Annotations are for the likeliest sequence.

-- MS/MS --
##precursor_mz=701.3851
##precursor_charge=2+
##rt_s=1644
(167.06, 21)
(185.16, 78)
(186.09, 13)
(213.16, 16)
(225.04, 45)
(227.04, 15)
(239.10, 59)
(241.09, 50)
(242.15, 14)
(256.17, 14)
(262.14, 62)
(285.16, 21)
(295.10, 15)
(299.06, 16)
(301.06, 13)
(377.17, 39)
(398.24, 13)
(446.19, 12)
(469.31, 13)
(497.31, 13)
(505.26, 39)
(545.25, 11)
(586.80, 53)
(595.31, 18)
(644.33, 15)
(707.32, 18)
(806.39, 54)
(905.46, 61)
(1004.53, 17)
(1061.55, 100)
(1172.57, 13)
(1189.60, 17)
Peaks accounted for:
a2	185.16
int. QG	186.09
b2	213.16
int. LQ	242.15
int. GVV	256.17
y2	262.14
int. QGV	285.16
y3	377.17
b4	398.24
int. SDKN(+0.98)	446.19
a5	469.31
b5	497.31
y4	505.26
y11-NH3²⁺	586.80
y11²⁺	595.31
y6	707.32
y7	806.39
y8	905.46
y9	1004.53
y10	1061.55
y11-NH3	1172.57
y11	1189.60
Suggested sequence: VLQGVVVSDKN(+0.98)DK
Certainty: 0.98
PTMs: deamidation on N11
Chemical formula: C60H104N16O22
Theoretical neutral mass: 1400.7511 Da
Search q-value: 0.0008
Taxon: Brucella abortus
Stretches of unproven order: V1-L2, S8-D9, D12-K13

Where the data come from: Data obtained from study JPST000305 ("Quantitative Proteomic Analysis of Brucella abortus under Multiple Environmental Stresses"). Sample origin: Brucella abortus. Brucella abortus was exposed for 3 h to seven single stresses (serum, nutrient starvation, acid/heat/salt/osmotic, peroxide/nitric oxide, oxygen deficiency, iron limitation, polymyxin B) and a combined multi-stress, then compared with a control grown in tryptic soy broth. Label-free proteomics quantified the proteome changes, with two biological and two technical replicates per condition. The sample: strain: 104-M; material: cells. Enzyme: trypsin. Instrument | Q Exactive.